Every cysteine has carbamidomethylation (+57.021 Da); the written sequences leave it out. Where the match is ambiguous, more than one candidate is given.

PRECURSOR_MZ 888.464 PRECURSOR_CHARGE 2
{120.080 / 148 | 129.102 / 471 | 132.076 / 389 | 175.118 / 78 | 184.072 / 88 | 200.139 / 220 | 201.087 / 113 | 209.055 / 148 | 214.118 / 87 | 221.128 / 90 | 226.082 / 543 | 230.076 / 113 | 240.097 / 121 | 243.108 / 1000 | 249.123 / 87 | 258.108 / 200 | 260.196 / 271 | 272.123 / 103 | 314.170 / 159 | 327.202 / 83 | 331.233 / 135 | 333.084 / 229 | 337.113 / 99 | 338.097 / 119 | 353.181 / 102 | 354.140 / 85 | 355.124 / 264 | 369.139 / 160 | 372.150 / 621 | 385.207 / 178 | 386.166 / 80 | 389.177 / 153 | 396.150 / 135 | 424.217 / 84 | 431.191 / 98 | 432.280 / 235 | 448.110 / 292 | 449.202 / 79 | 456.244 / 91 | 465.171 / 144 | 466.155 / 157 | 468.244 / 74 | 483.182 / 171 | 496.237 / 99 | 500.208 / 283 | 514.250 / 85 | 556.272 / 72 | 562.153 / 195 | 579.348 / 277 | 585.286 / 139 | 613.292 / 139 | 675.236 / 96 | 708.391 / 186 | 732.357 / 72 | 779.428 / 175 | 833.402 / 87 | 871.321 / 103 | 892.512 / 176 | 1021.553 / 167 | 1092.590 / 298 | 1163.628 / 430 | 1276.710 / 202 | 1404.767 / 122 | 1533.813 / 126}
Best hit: NQEQLAAELAEFTAKI
Match confidence: very strong
Close rivals: none
Mods: none | Formula: C78H126N20O27 | Monoisotopic mass: 1774.9101 Da | Explained intensity: 63% | Cleavages seen: 13 of 15 | From protein: Radixin (RDX, P35241) | Residues: 413-428 | Protein's organism: Homo sapiens | Measured neutral mass: 1774.913 Da | Stretches of unproven order: N1-Q2, K15-I16
Fragment matches: 243.108 = b2, 372.150 = b3, 226.082 = b2-NH3, 1163.628 = y11, 1092.590 = y10, 500.208 = b4, 579.348 = y5, 260.196 = y2, 355.124 = b3-NH3, 432.280 = y4, 200.139 = int AK, 1276.710 = y12, 258.108 = int QE, 708.391 = y6, 385.207 = int LAAE, 892.512 = y8, 779.428 = y7, 483.182 = b4-NH3, 1021.553 = y9, 314.170 = int AEL, 120.080 = imm. F, 613.292 = b5, 331.233 = y3, 1533.813 = y14, 1404.767 = y13, 240.097 = int QE-H2O, 201.087 = int AE, 272.123 = int AAE, 221.128 = int FT-CO, 249.123 = int FT, 354.140 = b3-H2O, 386.166 = int QEQ, 449.202 = int AEFT

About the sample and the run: The specimen is from Homo sapiens. Sample conditions: clinical group: histologically normal; time: fetal; material: liver; extract: basic reversed-phase peptide fractionation; method: basic reversed-phase fractionation, LTQ Orbitrap Elite; fraction: 15. Method used for fragmentation: HCD.